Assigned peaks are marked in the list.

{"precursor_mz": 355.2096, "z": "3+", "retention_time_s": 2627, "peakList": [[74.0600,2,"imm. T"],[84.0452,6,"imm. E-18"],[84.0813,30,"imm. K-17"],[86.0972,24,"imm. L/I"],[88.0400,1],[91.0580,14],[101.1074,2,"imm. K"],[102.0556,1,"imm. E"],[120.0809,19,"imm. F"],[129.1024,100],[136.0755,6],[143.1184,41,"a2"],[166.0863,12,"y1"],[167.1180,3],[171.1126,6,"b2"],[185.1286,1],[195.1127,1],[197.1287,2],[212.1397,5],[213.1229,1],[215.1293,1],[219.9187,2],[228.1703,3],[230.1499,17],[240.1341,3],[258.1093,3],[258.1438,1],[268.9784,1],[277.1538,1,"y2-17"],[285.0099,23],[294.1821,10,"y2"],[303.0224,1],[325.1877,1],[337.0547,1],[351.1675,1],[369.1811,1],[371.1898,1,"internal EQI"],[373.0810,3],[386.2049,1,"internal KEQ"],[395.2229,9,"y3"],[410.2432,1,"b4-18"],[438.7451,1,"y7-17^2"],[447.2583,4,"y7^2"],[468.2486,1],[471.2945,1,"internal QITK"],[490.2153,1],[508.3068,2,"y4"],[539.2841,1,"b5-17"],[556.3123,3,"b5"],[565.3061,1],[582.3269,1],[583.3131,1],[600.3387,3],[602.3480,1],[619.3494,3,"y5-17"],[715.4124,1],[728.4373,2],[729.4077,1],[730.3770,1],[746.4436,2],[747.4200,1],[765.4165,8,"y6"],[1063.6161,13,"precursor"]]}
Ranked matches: {"AVKEQITKF": 0.99}
Molecular formula: C49H82N12O14
Matched intensity: 48%
Backbone bonds with an ion: 6 of 8
Protein's organism: Homo sapiens
Residues whose order the peaks leave open: A1-V2, E4-Q5

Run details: The biological material was derived from Homo sapiens. The study maps the MHC class I immunopeptidome of human melanoma to identify tumor antigens for immunotherapy. HLA class I-bound peptides were immunopurified and sequenced by LC-MS/MS, and the peptides were identified against sample-specific databases built from RNA-sequencing. The deposited runs come from several melanoma samples (cell lines or tumor tissues), each injected once or twice, with no treatment groups. Experimental condition: extract: MHC class I immunoprecipitated peptides. The workflow contained no protease digestion step. Acquisition instrument: orbitrap.